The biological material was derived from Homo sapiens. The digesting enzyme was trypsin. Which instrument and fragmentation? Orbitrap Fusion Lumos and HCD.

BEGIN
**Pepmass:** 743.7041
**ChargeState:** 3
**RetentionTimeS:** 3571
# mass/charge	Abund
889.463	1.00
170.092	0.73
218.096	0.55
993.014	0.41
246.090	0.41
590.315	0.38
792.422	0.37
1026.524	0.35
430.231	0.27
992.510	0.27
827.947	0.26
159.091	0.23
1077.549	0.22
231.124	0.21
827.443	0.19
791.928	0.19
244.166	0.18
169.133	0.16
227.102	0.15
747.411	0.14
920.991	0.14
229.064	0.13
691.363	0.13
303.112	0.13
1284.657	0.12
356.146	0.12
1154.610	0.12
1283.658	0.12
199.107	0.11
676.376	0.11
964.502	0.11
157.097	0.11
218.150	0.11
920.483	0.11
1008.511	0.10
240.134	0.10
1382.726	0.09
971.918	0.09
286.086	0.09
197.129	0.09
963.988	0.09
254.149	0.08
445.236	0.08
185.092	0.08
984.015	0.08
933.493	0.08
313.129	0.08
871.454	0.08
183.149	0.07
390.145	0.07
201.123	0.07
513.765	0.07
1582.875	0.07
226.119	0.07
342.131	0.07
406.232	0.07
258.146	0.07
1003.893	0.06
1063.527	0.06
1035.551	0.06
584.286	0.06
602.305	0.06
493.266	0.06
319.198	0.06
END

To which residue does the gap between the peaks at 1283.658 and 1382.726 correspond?
The gap is 99.068, which matches valine (V), residue mass 99.068.

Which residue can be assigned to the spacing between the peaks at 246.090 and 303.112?
The gap is 57.022, which matches glycine (G), residue mass 57.021.

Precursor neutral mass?
2228.090 Da, i.e. (m/z − 1.00728) × 3.

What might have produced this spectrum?
NMGSWASLVQ[Deamidated]KHPTTPSSTAK, firm, 98%

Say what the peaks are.
y9: 889.463
a2: 218.096
y19++ isotope: 993.014
b2: 246.090
y6: 590.315
y10: 1026.524
y19++: 992.510
y16++ isotope: 827.947
immonium W: 159.091
y16++: 827.443
y15++: 791.928
y17++ isotope: 920.991
b2-NH3: 229.064
y7: 691.363
b3: 303.112
y12 isotope: 1284.657
y11: 1154.610
y12: 1283.658
int PT: 199.107
int PS-CO: 157.097
y2: 218.150
y17++: 920.483
y10-H2O: 1008.511
y13: 1382.726
b3-NH3: 286.086
y9++: 445.236
int PS: 185.092
y9-H2O: 871.454
b4: 390.145
y2-NH3: 201.123
y10++: 513.765
y4: 406.232
int Q[Deamidated]K: 258.146
y5: 493.266
y3: 319.198

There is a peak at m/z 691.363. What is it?
m/z 691.363 is labelled y7, which refers to the last 7 residues (TPSSTAK), charge 1+.

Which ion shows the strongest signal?
The identity of the m/z 889.463 peak is y9: the last 9 residues (PTTPSSTAK), charge 1+.

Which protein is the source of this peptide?
Bromodomain-containing protein 4 (BRD4, O60885), residues 1198 to 1218.